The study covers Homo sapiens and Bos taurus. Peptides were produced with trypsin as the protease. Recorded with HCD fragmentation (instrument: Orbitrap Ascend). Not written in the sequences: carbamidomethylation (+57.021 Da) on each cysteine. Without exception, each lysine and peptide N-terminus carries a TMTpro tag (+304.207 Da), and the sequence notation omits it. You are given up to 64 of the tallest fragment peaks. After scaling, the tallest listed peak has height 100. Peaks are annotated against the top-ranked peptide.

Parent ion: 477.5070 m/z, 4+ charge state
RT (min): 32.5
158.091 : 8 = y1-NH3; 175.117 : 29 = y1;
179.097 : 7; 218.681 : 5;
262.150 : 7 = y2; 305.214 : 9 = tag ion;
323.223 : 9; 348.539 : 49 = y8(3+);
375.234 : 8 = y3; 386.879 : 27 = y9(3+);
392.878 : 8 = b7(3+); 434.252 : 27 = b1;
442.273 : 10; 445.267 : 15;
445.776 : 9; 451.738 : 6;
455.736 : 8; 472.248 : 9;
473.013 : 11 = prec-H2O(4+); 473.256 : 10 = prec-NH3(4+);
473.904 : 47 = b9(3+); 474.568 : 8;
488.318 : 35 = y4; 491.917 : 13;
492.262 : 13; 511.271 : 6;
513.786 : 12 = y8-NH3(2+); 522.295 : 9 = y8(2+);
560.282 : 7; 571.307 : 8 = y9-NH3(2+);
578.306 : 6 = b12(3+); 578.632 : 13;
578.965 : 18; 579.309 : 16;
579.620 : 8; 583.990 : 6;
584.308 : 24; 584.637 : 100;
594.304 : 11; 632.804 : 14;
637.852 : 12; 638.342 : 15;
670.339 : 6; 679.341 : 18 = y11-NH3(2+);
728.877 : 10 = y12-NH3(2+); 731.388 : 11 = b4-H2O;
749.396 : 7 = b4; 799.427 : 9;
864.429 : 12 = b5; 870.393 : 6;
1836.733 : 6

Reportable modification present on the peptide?
Nope.

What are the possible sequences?
EVSEDRRQDLLSR
Match confidence: 0.99

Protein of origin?
Epiplakin (EPPK1, P58107, Homo sapiens), residues 2462 to 2474.

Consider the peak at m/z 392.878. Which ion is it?
The ion at m/z 392.878 is b7(3+), corresponding to the first 7 residues (EVSEDRR), charge 3+.